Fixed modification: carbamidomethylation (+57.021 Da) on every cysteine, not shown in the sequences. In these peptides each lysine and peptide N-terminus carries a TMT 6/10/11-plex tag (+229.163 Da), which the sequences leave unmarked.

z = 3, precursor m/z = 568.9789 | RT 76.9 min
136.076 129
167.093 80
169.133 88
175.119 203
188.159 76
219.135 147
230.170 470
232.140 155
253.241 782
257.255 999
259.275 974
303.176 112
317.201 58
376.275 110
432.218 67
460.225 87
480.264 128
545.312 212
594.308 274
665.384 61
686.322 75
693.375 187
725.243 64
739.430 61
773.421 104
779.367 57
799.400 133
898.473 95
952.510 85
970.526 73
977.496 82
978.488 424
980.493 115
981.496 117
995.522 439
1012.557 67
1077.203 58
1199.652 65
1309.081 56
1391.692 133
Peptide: SYNVPVIRDEQR
Probability correct: 99%
Theoretical neutral mass: 1703.9158 Da; Error: -0.5 ppm; Intensity explained: 32%; Source protein: Uncharacterized protein (MGAL_10B077959, A0A8B6D786); Residues: 118-129; Neutral mass: 1703.915 Da; Residues whose order the peaks leave open: P5-D9
Identified fragments:
mz,ion
230.17,tag ion
995.52,y8-NH3
594.31,b3
175.12,y1
693.38,b4
799.40,y6-NH3
136.08,Imm-Y
480.26,b2
303.18,y2
898.47,y7-NH3
686.32,y5-NH3
1012.56,y8
432.22,y3
665.38,a4
317.20,b1

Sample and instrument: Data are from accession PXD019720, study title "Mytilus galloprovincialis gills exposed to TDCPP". Source species: Mytilus galloprovincialis. The sample: run type: fraction series; material: gills; mixed conditions: control, solvent control (acetone) and TDCPP 10 µg/L at 7 and 28 days; extract: high pH reversed-phase peptide fraction; fraction: fraction 3. The proteins had been digested by trypsin. Recorded on LTQ Orbitrap Elite.